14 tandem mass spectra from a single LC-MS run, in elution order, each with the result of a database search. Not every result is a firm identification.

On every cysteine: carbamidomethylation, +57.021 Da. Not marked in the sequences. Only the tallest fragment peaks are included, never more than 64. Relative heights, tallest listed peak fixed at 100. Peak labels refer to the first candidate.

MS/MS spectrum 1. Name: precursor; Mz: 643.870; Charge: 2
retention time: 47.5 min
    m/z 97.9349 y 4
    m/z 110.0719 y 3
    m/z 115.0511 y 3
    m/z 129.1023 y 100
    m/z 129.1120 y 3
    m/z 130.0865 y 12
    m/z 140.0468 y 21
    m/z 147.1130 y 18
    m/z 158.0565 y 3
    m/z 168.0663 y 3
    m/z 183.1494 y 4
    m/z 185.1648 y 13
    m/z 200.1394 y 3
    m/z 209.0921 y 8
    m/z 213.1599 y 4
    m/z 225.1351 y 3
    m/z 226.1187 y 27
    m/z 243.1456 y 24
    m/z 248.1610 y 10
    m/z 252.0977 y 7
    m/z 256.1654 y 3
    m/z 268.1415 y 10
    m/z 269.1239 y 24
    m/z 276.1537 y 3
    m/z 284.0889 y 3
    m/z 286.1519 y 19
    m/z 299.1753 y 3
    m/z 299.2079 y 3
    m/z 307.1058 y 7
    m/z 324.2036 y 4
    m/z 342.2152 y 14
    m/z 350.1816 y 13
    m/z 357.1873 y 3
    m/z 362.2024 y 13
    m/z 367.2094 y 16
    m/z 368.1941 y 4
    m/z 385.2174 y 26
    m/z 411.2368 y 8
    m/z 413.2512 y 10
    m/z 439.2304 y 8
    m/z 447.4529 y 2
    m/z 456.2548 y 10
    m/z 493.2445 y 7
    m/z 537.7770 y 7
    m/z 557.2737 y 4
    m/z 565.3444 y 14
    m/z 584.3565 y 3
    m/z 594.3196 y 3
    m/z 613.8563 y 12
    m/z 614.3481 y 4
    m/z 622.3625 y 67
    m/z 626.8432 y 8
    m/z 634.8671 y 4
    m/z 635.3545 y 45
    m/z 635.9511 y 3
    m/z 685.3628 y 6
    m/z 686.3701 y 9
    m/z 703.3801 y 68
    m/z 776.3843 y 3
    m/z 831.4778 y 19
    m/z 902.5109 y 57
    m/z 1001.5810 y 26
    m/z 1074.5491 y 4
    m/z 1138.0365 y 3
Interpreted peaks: -
Peptide call: unidentified

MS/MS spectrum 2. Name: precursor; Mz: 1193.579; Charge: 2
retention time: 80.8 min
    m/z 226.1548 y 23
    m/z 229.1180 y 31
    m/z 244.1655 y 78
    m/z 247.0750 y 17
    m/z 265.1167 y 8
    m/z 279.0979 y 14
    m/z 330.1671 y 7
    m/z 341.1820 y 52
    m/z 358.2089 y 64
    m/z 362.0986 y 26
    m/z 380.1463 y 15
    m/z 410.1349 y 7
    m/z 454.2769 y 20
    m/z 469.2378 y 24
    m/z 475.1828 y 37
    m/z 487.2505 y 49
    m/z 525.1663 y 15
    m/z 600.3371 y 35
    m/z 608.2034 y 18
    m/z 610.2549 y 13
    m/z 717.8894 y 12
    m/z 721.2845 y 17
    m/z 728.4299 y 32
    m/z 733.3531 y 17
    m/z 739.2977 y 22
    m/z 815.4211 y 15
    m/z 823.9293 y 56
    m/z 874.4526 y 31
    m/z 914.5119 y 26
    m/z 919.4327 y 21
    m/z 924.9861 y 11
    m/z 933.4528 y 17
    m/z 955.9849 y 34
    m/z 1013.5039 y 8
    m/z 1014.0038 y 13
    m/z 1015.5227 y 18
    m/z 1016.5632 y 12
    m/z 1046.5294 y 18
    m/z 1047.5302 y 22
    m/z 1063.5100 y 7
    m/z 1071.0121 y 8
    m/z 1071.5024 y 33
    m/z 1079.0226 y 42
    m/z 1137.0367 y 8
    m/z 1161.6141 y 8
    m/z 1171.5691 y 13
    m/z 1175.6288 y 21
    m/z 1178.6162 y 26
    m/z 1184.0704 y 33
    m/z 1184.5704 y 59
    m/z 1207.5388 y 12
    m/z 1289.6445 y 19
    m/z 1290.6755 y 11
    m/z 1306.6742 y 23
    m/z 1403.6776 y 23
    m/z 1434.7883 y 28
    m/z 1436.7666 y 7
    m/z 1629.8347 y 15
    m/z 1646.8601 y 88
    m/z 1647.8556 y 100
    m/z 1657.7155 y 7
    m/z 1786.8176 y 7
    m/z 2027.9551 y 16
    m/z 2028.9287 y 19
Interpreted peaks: -
Peptide call: unidentified

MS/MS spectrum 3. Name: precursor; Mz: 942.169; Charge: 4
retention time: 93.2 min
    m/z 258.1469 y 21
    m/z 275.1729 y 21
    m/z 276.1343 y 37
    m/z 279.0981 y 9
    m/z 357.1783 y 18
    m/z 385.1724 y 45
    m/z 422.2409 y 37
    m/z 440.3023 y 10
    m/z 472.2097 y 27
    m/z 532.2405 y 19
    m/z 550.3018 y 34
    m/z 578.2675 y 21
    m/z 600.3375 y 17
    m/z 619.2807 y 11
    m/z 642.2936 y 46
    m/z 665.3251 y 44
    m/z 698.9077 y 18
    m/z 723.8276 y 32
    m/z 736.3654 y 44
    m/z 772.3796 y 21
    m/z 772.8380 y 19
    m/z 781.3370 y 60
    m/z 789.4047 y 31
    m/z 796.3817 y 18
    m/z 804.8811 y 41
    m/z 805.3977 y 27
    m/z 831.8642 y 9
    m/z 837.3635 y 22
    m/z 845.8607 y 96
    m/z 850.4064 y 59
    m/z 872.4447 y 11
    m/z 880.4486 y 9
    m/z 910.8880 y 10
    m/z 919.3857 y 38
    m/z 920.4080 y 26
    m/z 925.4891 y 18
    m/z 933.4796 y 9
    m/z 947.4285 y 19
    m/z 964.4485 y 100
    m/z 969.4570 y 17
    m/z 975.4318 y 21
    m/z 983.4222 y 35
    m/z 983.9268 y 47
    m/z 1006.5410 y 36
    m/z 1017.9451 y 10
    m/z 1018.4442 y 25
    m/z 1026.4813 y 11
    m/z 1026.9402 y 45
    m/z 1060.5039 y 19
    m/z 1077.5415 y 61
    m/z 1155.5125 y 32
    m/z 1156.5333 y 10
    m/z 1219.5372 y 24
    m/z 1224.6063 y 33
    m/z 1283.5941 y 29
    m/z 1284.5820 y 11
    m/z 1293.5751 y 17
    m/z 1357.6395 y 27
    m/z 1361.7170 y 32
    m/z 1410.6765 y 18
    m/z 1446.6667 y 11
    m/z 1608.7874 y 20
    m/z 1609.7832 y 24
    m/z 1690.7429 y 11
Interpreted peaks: -
Peptide call: not identified

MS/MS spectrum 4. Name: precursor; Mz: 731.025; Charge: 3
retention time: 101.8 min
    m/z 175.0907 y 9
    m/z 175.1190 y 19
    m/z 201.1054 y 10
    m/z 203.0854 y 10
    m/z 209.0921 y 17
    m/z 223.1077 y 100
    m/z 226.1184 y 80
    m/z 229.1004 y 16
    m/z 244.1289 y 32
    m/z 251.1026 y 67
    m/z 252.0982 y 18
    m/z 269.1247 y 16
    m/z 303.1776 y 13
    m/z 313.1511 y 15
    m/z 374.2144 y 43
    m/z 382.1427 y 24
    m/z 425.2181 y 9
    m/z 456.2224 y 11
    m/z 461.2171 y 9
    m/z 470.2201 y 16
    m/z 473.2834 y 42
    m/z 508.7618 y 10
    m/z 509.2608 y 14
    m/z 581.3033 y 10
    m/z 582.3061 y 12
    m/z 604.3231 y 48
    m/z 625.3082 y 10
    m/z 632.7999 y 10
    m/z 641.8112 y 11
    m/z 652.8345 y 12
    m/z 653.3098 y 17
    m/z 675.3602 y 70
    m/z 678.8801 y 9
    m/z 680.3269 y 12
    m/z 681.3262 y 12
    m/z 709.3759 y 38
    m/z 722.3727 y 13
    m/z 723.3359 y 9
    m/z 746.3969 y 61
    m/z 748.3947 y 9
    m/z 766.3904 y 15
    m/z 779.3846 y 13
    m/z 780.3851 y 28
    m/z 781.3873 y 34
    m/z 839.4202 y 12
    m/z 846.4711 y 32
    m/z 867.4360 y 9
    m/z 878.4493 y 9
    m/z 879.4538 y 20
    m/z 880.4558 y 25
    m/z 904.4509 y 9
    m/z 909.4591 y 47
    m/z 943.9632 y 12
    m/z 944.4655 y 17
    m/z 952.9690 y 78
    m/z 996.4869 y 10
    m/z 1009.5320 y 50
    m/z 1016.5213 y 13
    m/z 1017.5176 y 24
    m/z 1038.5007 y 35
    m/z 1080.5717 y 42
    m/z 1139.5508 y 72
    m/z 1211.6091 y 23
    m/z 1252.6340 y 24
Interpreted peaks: -
Peptide call: none found

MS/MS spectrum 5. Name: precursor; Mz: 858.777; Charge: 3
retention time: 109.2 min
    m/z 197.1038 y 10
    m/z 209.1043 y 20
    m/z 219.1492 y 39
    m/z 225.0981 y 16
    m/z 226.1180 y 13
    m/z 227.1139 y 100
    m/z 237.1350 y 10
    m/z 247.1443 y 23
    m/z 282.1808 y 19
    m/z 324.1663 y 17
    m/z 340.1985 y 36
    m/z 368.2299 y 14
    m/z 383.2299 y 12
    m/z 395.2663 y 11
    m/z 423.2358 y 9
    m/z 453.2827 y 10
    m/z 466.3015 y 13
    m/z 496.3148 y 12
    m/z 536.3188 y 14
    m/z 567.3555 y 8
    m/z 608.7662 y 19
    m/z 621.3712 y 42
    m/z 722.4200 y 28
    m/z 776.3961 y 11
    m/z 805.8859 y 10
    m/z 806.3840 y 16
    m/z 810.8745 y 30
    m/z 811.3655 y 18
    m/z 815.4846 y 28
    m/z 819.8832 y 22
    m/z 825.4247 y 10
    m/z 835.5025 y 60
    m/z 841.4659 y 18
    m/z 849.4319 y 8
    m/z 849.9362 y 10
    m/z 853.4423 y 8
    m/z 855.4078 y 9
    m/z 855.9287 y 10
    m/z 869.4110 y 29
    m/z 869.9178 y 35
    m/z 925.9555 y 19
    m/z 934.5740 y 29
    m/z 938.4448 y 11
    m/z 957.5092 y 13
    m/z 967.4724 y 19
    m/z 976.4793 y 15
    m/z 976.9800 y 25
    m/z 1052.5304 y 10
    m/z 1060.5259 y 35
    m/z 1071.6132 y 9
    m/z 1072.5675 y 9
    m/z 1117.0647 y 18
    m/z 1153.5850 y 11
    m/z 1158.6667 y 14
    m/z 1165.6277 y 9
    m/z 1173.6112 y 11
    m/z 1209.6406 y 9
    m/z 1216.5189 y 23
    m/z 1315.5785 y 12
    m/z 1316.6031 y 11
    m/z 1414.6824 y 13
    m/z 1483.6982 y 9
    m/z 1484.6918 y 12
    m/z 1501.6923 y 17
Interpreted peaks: -
Peptide call: none found

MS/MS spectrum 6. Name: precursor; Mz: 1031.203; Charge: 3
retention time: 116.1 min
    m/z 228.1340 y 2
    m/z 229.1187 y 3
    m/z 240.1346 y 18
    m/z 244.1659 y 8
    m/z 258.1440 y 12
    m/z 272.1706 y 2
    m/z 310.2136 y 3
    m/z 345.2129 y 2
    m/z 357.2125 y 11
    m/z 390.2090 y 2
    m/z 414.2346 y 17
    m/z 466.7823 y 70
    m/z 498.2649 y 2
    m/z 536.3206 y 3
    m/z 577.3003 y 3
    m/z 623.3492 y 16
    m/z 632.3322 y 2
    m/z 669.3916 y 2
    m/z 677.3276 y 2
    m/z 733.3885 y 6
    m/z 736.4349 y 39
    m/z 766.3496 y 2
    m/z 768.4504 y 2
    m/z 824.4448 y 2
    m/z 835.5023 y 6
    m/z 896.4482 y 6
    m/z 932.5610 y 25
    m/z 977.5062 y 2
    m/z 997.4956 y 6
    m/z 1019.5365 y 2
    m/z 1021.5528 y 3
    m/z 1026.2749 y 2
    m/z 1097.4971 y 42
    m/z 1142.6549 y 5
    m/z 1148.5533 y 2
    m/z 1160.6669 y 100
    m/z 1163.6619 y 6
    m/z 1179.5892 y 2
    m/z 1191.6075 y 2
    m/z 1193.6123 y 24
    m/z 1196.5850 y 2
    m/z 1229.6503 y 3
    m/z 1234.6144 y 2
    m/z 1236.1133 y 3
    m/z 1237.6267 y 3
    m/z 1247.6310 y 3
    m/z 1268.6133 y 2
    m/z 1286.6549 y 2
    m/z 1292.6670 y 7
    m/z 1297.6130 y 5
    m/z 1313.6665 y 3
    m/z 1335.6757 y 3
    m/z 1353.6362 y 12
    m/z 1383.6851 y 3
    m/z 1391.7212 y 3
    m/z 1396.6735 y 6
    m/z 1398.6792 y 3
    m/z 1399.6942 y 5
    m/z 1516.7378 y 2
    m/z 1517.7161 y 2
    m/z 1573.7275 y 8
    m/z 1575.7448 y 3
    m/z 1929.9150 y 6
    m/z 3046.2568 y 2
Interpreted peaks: -
Peptide call: no peptide assigned

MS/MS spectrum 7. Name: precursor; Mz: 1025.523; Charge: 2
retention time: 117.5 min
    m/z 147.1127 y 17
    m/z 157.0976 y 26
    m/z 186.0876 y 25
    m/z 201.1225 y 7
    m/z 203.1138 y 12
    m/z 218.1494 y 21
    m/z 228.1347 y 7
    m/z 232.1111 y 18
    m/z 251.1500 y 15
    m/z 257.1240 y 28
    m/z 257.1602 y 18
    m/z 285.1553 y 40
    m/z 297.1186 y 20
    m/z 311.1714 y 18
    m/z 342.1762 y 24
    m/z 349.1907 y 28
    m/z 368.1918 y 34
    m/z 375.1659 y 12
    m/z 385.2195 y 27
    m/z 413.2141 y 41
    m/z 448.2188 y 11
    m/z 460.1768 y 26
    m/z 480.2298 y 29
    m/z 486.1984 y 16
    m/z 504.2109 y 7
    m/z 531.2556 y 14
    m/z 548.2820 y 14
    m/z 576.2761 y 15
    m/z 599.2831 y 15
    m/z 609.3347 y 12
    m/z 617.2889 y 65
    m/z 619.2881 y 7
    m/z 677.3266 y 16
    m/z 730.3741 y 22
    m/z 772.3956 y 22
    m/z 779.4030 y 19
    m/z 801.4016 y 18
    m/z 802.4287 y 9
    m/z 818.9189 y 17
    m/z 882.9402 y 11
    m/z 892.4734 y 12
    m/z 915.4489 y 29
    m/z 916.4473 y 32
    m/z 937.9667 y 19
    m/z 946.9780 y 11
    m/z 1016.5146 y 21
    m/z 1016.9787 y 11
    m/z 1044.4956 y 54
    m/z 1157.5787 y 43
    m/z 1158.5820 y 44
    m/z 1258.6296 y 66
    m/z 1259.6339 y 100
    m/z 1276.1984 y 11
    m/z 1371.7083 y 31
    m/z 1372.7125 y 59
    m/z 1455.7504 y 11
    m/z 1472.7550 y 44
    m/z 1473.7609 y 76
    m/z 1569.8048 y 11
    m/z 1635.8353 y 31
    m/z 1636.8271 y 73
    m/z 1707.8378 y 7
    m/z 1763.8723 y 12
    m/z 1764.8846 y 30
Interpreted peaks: -
Peptide call: unassigned

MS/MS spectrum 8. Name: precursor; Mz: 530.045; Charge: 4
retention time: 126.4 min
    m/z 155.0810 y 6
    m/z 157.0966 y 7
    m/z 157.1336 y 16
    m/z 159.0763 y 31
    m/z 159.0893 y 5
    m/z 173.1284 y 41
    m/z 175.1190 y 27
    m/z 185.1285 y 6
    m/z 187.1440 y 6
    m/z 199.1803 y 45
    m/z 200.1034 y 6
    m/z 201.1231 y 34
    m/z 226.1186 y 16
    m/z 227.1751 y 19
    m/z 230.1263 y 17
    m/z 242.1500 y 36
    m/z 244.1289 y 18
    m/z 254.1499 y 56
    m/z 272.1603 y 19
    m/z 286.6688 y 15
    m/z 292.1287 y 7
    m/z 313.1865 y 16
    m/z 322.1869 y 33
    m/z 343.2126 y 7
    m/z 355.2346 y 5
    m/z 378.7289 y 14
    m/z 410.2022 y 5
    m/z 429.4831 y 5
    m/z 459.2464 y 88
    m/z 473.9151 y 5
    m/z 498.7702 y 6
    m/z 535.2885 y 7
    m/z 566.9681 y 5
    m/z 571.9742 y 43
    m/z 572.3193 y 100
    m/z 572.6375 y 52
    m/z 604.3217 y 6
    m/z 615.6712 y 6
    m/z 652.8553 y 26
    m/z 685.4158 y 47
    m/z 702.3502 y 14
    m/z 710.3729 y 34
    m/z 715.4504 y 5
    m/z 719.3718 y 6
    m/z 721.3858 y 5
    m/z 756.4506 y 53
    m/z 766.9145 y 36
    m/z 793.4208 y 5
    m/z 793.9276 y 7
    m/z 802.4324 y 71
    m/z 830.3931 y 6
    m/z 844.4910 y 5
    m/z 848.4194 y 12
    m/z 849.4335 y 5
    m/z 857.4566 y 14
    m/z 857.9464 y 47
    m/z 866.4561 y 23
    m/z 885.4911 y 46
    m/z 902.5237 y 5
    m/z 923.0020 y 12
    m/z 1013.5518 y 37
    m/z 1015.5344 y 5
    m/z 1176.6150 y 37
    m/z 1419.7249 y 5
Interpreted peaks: -
Peptide call: not identified

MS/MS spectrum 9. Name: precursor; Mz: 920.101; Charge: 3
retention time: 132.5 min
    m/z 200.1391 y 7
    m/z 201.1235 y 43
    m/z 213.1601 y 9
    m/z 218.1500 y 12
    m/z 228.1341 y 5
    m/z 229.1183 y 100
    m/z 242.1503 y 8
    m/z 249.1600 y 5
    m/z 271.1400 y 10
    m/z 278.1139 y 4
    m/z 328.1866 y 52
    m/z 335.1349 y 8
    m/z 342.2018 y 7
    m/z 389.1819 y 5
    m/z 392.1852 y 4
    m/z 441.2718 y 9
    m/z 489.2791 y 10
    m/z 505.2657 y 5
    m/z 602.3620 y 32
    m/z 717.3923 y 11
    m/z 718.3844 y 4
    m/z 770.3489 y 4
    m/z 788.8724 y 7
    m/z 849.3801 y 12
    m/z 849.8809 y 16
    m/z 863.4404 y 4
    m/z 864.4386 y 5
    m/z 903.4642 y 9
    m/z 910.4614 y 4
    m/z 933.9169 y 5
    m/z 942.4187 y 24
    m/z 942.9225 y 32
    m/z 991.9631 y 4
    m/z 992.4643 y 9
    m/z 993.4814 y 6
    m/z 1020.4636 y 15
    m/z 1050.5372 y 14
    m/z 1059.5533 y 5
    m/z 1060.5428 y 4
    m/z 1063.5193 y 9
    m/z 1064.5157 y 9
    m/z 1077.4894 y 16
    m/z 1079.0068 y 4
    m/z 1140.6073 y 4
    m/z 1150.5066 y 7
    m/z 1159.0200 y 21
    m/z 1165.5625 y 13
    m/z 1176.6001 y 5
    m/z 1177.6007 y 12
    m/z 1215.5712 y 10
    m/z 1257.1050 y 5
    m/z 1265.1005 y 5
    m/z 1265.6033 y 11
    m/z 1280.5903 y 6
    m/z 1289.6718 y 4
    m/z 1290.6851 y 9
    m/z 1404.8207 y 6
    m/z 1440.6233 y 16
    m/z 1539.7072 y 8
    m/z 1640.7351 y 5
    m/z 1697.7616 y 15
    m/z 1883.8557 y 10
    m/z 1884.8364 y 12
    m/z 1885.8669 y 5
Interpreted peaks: -
Peptide call: unidentified

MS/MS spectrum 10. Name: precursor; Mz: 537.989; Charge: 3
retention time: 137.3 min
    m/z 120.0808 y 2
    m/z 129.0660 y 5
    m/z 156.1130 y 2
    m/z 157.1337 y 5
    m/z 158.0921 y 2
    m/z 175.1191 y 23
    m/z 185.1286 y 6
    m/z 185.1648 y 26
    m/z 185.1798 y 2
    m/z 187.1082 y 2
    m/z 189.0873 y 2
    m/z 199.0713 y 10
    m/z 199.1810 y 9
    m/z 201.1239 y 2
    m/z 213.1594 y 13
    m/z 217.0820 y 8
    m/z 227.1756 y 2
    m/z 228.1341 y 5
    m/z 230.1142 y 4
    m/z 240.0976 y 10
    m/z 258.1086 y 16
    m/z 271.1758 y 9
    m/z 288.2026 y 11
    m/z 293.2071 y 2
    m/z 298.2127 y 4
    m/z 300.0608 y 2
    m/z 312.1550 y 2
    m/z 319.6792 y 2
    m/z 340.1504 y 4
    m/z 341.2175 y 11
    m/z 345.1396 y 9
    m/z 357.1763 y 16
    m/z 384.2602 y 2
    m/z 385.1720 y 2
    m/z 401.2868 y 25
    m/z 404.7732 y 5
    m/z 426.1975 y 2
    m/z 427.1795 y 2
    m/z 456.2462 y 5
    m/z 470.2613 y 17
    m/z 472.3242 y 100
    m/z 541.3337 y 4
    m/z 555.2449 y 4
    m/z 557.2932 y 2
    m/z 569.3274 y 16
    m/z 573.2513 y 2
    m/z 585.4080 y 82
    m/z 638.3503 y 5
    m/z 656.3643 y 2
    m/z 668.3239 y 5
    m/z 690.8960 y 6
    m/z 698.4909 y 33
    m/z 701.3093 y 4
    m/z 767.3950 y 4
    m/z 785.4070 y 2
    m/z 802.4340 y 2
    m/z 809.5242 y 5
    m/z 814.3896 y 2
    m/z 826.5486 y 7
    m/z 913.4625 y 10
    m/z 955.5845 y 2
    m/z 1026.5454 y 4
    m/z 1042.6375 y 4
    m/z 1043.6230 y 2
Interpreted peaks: -
Peptide call: unassigned

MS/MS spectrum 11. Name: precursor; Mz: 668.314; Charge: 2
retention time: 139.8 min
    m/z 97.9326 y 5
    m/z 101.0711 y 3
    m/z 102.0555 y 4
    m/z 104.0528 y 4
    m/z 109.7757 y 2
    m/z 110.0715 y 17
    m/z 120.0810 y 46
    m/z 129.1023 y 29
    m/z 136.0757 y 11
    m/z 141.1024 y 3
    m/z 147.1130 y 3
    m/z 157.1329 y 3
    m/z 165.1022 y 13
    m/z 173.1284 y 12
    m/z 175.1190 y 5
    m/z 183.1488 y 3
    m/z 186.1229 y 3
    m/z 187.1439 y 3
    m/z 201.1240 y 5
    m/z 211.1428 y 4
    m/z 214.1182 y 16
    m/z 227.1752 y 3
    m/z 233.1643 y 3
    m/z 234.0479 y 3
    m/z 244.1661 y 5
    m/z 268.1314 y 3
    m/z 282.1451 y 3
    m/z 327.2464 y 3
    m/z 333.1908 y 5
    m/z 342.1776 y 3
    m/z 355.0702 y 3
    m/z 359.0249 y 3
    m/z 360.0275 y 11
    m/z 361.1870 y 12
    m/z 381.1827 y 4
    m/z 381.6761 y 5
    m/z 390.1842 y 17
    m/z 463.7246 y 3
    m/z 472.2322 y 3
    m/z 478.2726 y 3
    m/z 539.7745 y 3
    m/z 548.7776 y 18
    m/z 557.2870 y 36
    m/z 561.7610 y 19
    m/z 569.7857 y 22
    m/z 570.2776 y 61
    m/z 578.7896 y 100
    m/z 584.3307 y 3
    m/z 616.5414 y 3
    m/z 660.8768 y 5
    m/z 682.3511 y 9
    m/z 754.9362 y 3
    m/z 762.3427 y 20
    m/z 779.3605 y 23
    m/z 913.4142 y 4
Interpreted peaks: -
Peptide call: no reliable match

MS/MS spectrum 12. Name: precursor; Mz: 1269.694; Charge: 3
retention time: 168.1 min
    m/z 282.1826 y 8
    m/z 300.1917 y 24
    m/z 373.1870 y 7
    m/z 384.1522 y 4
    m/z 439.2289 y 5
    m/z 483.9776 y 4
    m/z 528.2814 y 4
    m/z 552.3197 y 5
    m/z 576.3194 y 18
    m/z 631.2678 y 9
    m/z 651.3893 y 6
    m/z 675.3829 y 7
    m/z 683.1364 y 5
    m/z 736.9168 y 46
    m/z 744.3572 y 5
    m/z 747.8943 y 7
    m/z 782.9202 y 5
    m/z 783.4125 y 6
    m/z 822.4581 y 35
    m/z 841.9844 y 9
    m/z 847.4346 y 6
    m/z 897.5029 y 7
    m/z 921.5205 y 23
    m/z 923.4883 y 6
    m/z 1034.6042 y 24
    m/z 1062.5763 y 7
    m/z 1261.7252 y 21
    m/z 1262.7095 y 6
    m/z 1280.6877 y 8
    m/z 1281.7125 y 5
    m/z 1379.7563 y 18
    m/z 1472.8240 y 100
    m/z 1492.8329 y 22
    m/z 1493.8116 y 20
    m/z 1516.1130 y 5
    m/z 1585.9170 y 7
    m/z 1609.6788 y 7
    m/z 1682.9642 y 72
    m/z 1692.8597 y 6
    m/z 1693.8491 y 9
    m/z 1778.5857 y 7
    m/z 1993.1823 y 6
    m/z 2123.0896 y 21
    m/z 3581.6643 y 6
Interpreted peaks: -
Peptide call: none found

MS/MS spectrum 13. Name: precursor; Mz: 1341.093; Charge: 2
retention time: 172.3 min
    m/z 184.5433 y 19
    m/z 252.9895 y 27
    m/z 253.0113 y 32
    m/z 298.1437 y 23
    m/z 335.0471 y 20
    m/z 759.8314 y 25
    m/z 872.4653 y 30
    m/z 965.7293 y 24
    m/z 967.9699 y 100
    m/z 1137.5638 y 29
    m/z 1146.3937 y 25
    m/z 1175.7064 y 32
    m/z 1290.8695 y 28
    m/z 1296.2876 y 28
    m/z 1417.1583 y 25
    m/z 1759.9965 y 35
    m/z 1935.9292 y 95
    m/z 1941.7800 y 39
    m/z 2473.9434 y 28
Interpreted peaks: -
Peptide call: unknown

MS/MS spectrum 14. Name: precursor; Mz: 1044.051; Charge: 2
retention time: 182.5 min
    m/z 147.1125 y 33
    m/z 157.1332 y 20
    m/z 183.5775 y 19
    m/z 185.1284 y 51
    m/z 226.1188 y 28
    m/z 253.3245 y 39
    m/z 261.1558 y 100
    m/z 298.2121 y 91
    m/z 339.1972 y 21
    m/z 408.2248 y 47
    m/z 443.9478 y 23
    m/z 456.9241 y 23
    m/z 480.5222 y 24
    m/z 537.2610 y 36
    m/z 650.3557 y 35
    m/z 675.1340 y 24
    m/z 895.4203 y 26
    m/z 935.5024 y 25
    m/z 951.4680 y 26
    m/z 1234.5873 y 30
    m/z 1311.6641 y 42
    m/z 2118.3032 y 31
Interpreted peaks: -
Peptide call: unknown

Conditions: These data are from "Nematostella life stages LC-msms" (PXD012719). organism=Nematostella vectensis. enzyme=trypsin. The instrument in this experiment was Q Exactive; ions were fragmented by HCD.